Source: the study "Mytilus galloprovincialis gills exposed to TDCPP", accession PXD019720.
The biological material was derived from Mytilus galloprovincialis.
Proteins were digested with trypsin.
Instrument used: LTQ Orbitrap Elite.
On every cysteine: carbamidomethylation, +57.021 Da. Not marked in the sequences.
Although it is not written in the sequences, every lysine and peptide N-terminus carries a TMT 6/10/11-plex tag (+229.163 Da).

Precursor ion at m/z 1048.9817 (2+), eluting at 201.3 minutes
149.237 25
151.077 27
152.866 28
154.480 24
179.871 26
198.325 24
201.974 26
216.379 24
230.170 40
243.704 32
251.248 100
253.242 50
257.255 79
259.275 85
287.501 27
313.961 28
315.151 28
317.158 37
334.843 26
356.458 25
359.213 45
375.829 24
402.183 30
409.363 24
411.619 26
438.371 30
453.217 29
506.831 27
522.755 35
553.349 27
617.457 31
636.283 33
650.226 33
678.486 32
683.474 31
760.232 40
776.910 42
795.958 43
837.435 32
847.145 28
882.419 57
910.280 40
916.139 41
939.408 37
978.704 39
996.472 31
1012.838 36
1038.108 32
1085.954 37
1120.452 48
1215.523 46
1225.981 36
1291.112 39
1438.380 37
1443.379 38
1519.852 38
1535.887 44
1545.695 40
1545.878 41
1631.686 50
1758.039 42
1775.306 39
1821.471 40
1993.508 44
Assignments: 453.217 (y3); 1215.523 (y9); 359.213 (b1); 882.419 (b6); 996.472 (b7); 230.170 (tag ion)
Call: EFFGGDNPFQEFYDR (90%)
Monoisotopic mass: 2095.9479 Da
Precursor mass error: +0.5 ppm
Share of listed intensity explained: 10%
Backbone bonds with an ion: 4 of 14
Source protein: DnaJ homolog subfamily B member 13 (MGAL_10B056970, A0A8B6DBX9)
Location: 103-117
Order taken from the database: F2-D6, P8-F12, Y13-R15